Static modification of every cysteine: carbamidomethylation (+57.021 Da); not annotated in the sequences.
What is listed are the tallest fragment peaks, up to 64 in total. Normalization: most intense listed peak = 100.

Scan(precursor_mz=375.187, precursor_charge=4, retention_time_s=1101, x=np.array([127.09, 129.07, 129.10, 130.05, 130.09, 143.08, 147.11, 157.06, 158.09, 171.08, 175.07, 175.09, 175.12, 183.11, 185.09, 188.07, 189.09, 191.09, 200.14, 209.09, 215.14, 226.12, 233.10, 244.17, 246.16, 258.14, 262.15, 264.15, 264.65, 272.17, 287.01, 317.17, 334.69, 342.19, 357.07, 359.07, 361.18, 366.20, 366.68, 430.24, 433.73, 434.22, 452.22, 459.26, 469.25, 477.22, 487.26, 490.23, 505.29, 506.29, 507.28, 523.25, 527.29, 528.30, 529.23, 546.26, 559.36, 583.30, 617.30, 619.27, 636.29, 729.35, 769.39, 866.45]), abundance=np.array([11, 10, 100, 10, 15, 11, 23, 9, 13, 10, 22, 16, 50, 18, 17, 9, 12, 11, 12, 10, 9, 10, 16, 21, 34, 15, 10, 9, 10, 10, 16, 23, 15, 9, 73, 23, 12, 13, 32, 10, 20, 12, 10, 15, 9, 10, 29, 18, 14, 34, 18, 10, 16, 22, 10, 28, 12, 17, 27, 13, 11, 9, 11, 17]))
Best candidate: DSETAKPSVNGHQK (prob. 0.90)
Modified residues: none
Calculated mass: 1496.7219 Da
Bonds covered: 5 of 13
Protein's organism: Homo sapiens
Residues the ladder does not order: D1-K6, S8-V9, G11-Q13
Marked peaks: 129.10 is y_1-H2O, 130.09 is y_1-NH3, 147.11 is y_1, 175.07 is a_2, 258.14 is y_2-NH3, 433.73 is y_8^2, 452.22 is y_4-NH3, 469.25 is y_4, 583.30 is y_5, 729.35 is b_7, 769.39 is y_7, 866.45 is y_8

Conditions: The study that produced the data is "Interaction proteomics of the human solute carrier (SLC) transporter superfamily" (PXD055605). This one is from Homo sapiens. Sample conditions: strain: HEK 293 Jump In T-REx; material: cells; genotype: overexpression of strep-HA-tagged SLC15A3; treatment: doxycycline induction; dose: 1 µg/mL doxycycline; time: 24 h induction; medium: high-glucose DMEM with 10% FBS; extract: StrepTactin affinity purification. The proteins were cleaved with trypsin. Fragment spectra were generated by HCD and measured on Q Exactive.